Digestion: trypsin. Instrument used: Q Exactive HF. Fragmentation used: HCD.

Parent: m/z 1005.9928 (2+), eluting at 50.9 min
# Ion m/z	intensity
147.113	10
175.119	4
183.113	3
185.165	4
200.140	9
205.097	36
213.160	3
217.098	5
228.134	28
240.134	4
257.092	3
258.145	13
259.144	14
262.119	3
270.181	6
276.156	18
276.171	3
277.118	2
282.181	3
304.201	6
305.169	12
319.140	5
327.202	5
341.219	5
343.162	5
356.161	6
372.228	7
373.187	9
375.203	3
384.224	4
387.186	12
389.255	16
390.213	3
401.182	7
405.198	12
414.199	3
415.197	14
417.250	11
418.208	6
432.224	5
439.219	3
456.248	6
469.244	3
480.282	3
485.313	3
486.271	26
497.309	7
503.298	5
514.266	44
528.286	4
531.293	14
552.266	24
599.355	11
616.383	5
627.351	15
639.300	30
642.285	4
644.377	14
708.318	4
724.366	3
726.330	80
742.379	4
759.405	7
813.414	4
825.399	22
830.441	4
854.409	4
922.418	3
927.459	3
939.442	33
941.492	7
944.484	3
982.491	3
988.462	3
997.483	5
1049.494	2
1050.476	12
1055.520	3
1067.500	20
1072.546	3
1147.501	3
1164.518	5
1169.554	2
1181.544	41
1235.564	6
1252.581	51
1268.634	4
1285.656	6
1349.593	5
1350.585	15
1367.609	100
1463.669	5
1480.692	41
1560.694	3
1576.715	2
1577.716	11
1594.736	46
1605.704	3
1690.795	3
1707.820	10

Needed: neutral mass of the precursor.
2009.971 Da = 2 × (m/z − 1.00728).

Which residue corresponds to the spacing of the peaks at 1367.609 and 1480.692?
That is a gap of 113.083, so it matches leucine or isoleucine (L/I) (residue mass 113.084).

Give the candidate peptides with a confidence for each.
FGVLNLDANQNVSSFEEK [99%]

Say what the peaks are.
147.113 = y1+ | 185.165 = int. VL-CO | 200.140 = int. LN-CO | 205.097 = b2+ | 213.160 = int. VL | 228.134 = int. LN | 258.145 = y2-H2O+ | 270.181 = int. GVL | 276.156 = y2+ | 276.171 = a3+ | 277.118 = int. FE | 327.202 = int. VLN | 341.219 = int. LNL | 343.162 = int. NLD | 384.224 = int. GVLN | 387.186 = y3-H2O+ | 389.255 = a4+ | 405.198 = y3+ | 414.199 = int. NLDA | 417.250 = b4+ | 456.248 = int. LNLD | 503.298 = a5+ | 514.266 = b5-NH3+ | 531.293 = b5+ | 552.266 = y4+ | 616.383 = a6+ | 627.351 = b6-NH3+ | 639.300 = y5+ | 644.377 = b6+ | 708.318 = y6-H2O+ | 726.330 = y6+ | 742.379 = b7-NH3+ | 759.405 = b7+ | 813.414 = b8-NH3+ | 825.399 = y7+ | 830.441 = b8+ | 854.409 = y15++ | 922.418 = y8-NH3+ | 927.459 = b9-NH3+ | 939.442 = y8+ | 944.484 = b9+ | 997.483 = precursor-NH3++ | 1049.494 = y9-H2O+ | 1050.476 = y9-NH3+ | 1055.520 = b10-NH3+ | 1067.500 = y9+ | 1072.546 = b10+ | 1164.518 = y10-NH3+ | 1169.554 = b11-NH3+ | 1181.544 = y10+ | 1235.564 = y11-NH3+ | 1252.581 = y11+ | 1268.634 = b12-NH3+ | 1285.656 = b12+ | 1349.593 = y12-H2O+ | 1350.585 = y12-NH3+ | 1367.609 = y12+ | 1463.669 = y13-NH3+ | 1480.692 = y13+ | 1576.715 = y14-H2O+ | 1577.716 = y14-NH3+ | 1594.736 = y14+ | 1690.795 = y15-NH3+ | 1707.820 = y15+

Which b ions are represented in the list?
b2, b4, b5, b6, b7, b8, b9, b10 and b12.